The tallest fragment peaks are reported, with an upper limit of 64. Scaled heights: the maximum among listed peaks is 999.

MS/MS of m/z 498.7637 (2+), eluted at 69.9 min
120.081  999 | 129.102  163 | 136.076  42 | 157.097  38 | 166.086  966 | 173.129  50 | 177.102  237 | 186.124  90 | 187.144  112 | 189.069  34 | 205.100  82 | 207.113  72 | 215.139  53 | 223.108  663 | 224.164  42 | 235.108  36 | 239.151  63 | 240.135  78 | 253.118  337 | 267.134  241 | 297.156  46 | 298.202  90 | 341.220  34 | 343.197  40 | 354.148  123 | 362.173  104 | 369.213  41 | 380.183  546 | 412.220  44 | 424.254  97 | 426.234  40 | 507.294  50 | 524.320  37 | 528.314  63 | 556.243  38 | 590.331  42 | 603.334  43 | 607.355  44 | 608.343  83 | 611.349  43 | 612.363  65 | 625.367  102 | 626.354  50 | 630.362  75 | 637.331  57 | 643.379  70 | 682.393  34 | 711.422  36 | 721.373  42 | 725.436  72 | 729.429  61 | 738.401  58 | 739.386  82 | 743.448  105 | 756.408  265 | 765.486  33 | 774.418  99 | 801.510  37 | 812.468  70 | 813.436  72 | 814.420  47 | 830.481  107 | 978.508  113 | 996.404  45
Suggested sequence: QKALTTMGF
Est. probability: 99%
PTMs: none
Formula: C44H73N11O13S
Theoretical neutral mass: 995.5110 Da
Protein's organism: Homo sapiens
Observed mass: 995.513 Da
Marked peaks: 166.09 [y1], 223.11 [y2], 354.15 [y3], 556.24 [y5], 643.38 [b6], 774.42 [b7], 239.15 [b2-H2O], 240.14 [b2-NH3], 424.25 [b4-NH3], 524.32 [b5-H2O], 625.37 [b6-H2O], 626.35 [b6-NH3], 756.41 [b7-H2O], 813.44 [b8-H2O], 814.42 [b8-NH3], 187.14 [int LT-CO], 189.07 [int MG], 215.14 [int LT], 120.08 [immonium F]

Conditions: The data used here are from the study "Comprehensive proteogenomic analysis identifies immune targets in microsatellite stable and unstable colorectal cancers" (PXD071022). The sample material stems from Homo sapiens. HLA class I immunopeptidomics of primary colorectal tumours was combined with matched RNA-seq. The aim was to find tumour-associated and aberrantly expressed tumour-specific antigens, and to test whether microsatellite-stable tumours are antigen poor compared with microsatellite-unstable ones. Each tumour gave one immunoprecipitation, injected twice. Digestion enzyme: none used. Instrument used: Orbitrap Ascend.